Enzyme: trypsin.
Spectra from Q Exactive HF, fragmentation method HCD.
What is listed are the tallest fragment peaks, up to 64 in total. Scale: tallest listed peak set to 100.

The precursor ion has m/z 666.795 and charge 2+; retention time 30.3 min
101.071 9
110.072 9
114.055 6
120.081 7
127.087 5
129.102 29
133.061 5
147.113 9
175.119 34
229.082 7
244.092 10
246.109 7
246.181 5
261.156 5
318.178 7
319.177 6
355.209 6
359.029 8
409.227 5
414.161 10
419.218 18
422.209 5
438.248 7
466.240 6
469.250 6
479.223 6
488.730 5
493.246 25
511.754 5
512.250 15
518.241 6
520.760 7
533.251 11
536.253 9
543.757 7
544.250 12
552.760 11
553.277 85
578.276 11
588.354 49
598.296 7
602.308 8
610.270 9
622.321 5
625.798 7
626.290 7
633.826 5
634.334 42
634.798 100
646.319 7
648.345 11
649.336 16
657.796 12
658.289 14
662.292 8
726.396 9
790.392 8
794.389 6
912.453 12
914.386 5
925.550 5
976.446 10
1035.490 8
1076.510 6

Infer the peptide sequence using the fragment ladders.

The 2+ precursor ion, m/z 666.795, has neutral mass 1331.575 Da.

From a start of water plus a proton (19.018), the y ions read from the C-terminal end:
y1 175.119: +156.101 = R
y 533.251: +358.132 = an unresolved gap
y 662.292: +129.041 = E
y 790.392: +128.100 = K
y 976.446: +186.054 = possibly A + D, or E + G
Between the last y ion and the whole peptide (MH+): 356.14 = an unresolved gap

Beginning at a proton (1.007), read the b ions from the N-terminus:
b1 114.055: +113.048 = A with the terminal +42.01
b2 229.082: +115.027 = D
b4 414.161: +185.079 = possibly A + N, or G + Q
b 914.386: +500.225 = an unresolved gap
MH+ - H2O - last b ion: 400.19 = an unresolved gap

The complement of y 976.446 lies 128.06 from b 229.082: Q
The complement of y 976.446 lies 57.02 from b 414.161: G
The complement of y 790.392 lies 129.04 from b 414.161: E
The complement of y 533.251 lies 114.05 from b 914.386: N
The complement of y 175.119 lies 244.08 from b 914.386: possibly D + E, or M(+15.99) + P

That gives [+42.0106]-ADQGEKEN<gap 244.08>R; these steps do not settle the rest.

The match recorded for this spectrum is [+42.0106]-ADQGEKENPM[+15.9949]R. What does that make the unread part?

PM[+15.9949] accounts for the 244.08 gap (calc. 244.088).
Total: 1331.578 Da calculated, 1331.575 Da from the precursor.

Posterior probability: 99%
Explained peaks: imm. Q (101.071), b1 (114.055), y1 (175.119), b2 (229.082), y3-64 (355.209), b4 (414.161), y4-64 (469.250), y8(2+) (488.730), y9-64(2+) (520.760), y4 (533.251), y9-18(2+) (543.757), y9-17(2+) (544.250), y9(2+) (552.760), y10-64(2+) (578.276), y5-64 (598.296), y10(2+) (610.270), parent-64(2+) (634.798), parent-18(2+) (657.796), parent-17(2+) (658.289), y5 (662.292), y6 (790.392), y8-64 (912.453), b8 (914.386), y8 (976.446)